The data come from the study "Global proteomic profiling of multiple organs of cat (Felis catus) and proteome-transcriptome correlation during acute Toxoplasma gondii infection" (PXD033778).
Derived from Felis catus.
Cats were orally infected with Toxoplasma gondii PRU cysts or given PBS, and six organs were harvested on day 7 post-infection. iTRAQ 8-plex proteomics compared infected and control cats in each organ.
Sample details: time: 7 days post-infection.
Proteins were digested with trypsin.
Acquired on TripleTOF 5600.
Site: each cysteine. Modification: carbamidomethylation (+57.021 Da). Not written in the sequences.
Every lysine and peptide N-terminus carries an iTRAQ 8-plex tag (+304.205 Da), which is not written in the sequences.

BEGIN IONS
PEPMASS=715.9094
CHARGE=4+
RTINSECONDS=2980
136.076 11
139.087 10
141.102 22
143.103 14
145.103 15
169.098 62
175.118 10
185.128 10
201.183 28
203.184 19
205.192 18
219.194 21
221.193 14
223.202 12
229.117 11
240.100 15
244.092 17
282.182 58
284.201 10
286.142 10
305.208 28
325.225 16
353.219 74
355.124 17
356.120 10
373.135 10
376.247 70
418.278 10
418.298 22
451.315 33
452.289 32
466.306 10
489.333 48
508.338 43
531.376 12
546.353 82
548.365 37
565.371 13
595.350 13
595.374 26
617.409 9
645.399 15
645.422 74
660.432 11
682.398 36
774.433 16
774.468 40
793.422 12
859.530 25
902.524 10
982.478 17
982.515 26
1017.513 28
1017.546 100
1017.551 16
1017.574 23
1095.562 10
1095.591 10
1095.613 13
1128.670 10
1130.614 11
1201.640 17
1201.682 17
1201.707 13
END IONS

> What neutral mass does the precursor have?
By the relation M = (m/z − 1.00728) × 4, M is 2859.608 Da.

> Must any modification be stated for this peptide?
No modification to report.

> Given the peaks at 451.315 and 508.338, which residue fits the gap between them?
With a residue mass of 57.021, glycine (G) matches the gap of 57.023.

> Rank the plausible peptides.
ALGVEQDLALPAIAVIGDQSSGK
Certainty: high, 99%

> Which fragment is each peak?
b3	546.353
b4	645.422
int. ALPA	353.219
b1	376.247
int. ALP	282.182
b2	489.333
y2	508.338
b5	774.468
y4	682.398
y1	451.315
int. PAIAV	452.289
y3	595.374
y7	982.515
int. EQD-H2O	355.124
b9	1201.682
b7	1017.551
int. PAIAVI	565.371
y5-NH3	793.422
b8	1130.614
int. GVE	286.142
b6	902.524
int. EQD	373.135
y8	1095.591

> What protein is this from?
Interferon-induced GTP-binding protein Mx1 (MX1, A0ABI7XYM1), residues 59 to 81.